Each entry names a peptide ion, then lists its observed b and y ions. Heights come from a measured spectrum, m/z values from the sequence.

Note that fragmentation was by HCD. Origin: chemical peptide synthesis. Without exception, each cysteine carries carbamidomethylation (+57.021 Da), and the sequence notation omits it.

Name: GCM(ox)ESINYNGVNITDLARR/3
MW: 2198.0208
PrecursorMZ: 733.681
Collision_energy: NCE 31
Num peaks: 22
175.119 150 y(1)
218.059 350 b(2)
258.174 100 y(4)^2
365.095 160 b(3)
366.212 40 y(6)^2
422.754 20 y(7)^2
479.775 50 y(8)^2
494.137 90 b(4)
515.341 280 y(4)
529.309 10 y(9)^2
557.820 719 y(10)^2
581.169 50 b(5)
614.841 190 y(11)^2
696.373 340 y(12)^2
731.416 20 y(6)
753.395 969 y(13)^2
809.937 549 y(14)^2
853.453 999 y(15)^2
917.974 729 y(16)^2
958.543 20 y(8)
991.492 420 y(17)^2
1114.633 40 y(10)

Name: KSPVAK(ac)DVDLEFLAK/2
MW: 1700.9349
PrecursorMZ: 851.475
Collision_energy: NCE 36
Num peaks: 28
147.113 619 y(1)
216.134 169 b(2)
218.150 999 y(2)
313.187 28 b(3)
331.234 408 y(3)
412.255 113 b(4)
478.302 704 y(4)
483.293 99 b(5)
491.764 70 b(9)^2
607.345 281 y(5)
610.332 42 y(10)^2
653.398 141 b(6)
720.429 324 y(6)
743.911 324 y(13)^2
768.425 225 b(7)
835.456 310 y(7)
867.493 99 b(8)
934.524 267 y(8)
982.520 507 b(9)
1049.551 577 y(9)
1095.604 197 b(10)
1219.657 352 y(10)
1224.647 479 b(11)
1290.694 647 y(11)
1371.715 141 b(12)
1389.762 113 y(12)
1486.815 113 y(13)
1573.847 28 y(14)

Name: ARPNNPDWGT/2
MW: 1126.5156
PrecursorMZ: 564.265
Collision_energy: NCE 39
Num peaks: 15
120.066 200 y(1)
177.087 90 y(2)
228.146 200 b(2)
277.146 30 b(5)^2
325.672 10 b(6)^2
363.166 30 y(3)
439.241 90 b(4)
476.225 30 b(8)^2
504.736 20 b(9)^2
553.284 470 b(5)
575.246 20 y(5)
650.337 20 b(6)
765.364 999 b(7)
951.443 40 b(8)
1008.465 30 b(9)

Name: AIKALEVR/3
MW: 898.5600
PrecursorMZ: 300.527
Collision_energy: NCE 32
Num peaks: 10
175.119 999 y(1)
185.128 100 b(2)
274.187 500 y(2)
313.223 60 b(3)
358.227 30 y(6)^2
384.261 100 b(4)
403.230 190 y(3)
516.314 170 y(4)
587.351 599 y(5)
715.446 80 y(6)

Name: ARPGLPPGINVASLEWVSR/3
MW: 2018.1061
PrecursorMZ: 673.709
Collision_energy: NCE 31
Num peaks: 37
175.119 60 y(1)
228.146 90 b(2)
262.151 100 y(2)
296.682 80 b(6)^2
345.208 30 b(7)^2
361.219 100 y(3)
373.719 80 b(8)^2
430.261 140 b(9)^2
487.283 380 b(10)^2
495.304 529 b(5)
536.817 529 b(11)^2
547.299 300 y(4)
572.335 160 b(12)^2
592.357 50 b(6)
615.851 60 b(13)^2
672.393 30 b(14)^2
676.341 420 y(5)
714.386 20 y(13)^2
736.915 40 b(15)^2
746.431 390 b(8)
762.912 210 y(14)^2
789.425 260 y(6)
829.954 30 b(16)^2
859.515 280 b(9)
876.457 839 y(7)
879.489 20 b(17)^2
896.491 30 y(17)^2
947.495 999 y(8)
973.558 370 b(10)
974.542 120 y(18)^2
1046.563 160 y(9)
1072.626 40 b(11)
1143.663 50 b(12)
1160.606 180 y(10)
1330.711 10 y(12)
1427.764 30 y(13)
1472.822 20 b(15)

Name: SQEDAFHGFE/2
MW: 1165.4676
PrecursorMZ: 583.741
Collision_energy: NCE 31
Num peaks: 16
148.060 170 y(1)
216.098 999 b(2)
295.129 50 y(2)
345.140 100 b(3)
352.150 20 y(3)
436.680 20 b(8)^2
460.167 20 b(4)
489.209 380 y(4)
540.225 20 y(9)^2
636.278 130 y(5)
707.315 180 y(6)
815.332 20 b(7)
822.342 350 y(7)
872.353 30 b(8)
951.384 809 y(8)
1019.422 30 b(9)

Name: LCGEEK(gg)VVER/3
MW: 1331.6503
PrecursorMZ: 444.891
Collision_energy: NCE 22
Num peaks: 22
175.119 100 y(1)
202.119 30 y(3)^2
251.653 40 y(4)^2
274.122 320 b(2)
304.162 260 y(2)
331.143 20 b(3)
372.722 170 y(5)^2
403.230 999 y(3)
416.187 230 b(6)^2
437.243 70 y(6)^2
460.186 80 b(4)
465.721 140 b(7)^2
501.764 120 y(7)^2
502.298 719 y(4)
515.255 30 b(8)^2
530.275 699 y(8)^2
589.229 120 b(5)
610.290 959 y(9)^2
744.436 50 y(5)
831.367 90 b(6)
873.479 30 y(6)
930.435 50 b(7)

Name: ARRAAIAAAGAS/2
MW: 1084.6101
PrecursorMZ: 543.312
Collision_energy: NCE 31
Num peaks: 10
106.050 30 y(1)
177.087 110 y(2)
234.108 40 y(3)
305.146 80 y(4)
320.206 50 b(6)^2
355.725 160 b(7)^2
391.243 190 b(8)^2
426.762 350 b(9)^2
455.272 659 b(10)^2
490.791 999 b(11)^2

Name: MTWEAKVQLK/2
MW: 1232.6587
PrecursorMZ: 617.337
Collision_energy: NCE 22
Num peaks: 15
147.113 70 y(1)
233.095 200 b(2)
260.197 80 y(2)
388.255 50 y(3)
487.324 180 y(4)
501.293 999 y(8)^2
548.217 170 b(4)
551.816 380 y(9)^2
615.419 60 y(5)
619.254 70 b(5)
686.456 280 y(6)
815.499 260 y(7)
974.476 70 b(8)
1001.578 280 y(8)
1087.560 180 b(9)